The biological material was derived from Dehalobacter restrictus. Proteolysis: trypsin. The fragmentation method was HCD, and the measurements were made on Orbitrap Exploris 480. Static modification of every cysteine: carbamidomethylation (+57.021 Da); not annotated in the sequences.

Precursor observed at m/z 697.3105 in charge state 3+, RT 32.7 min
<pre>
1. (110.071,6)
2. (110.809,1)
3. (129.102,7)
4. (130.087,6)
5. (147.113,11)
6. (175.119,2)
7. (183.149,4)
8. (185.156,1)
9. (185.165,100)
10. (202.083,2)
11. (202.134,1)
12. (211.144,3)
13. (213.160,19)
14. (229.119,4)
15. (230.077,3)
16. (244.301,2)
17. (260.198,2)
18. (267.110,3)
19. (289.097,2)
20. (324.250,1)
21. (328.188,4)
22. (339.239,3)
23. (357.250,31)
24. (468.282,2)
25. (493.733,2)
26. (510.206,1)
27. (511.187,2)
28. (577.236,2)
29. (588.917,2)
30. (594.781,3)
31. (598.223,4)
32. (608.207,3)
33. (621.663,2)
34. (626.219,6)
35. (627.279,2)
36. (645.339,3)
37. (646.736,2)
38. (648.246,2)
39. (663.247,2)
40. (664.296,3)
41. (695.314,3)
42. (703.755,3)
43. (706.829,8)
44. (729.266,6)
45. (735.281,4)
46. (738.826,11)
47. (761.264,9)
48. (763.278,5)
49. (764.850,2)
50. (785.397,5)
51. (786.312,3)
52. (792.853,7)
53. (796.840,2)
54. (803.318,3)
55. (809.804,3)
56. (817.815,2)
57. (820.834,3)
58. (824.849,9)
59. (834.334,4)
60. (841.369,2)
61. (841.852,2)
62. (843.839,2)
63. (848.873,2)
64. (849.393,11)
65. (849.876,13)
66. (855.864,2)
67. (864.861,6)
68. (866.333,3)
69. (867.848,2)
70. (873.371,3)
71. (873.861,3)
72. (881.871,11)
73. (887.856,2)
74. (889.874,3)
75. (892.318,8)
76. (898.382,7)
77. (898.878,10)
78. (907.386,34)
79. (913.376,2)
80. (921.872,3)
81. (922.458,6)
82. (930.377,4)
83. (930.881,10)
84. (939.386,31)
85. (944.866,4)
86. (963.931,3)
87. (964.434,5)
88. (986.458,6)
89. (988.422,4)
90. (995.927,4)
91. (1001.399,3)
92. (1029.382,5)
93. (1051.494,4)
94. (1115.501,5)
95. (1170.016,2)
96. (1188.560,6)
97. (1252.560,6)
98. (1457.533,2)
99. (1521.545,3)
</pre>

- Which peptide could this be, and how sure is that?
  VIDNGDSHHEHGM(ox)CQPLK [0.99]

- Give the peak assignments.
  110.071 Imm-H, 129.102 y1-H2O, 130.087 y1-NH3, 147.113 y1, 183.149 internal PL-CO, 185.165 a2, 202.083 internal DN-CO, 211.144 internal PL, 213.160 b2, 229.119 internal ID, 230.077 internal DN, 260.198 y2, 267.110 internal HE, 289.097 internal CQ, 328.188 b3, 339.239 y3-H2O, 357.250 y3, 468.282 y4-NH3, 493.733 y8^2, 645.339 y5, 695.314 y11^2, 706.829 y12-CH4SO^2, 738.826 y12^2, 785.397 y7-CH4SO, 792.853 y14-CH4SO^2, 803.318 b14^2, 824.849 y14^2, 849.393 y7, 849.876 y15-CH4SO^2, 873.371 y15-NH3^2, 881.871 y15^2, 907.386 y16-CH4SO^2, 922.458 y8-CH4SO, 930.377 y16-H2O^2, 930.881 y16-NH3^2, 939.386 y16^2, 963.931 y17-CH4SO^2, 964.434 y17-CH4SO^2 iso1, 986.458 y8, 995.927 y17^2, 1051.494 y9-CH4SO, 1115.501 y9, 1188.560 y10-CH4SO, 1252.560 y10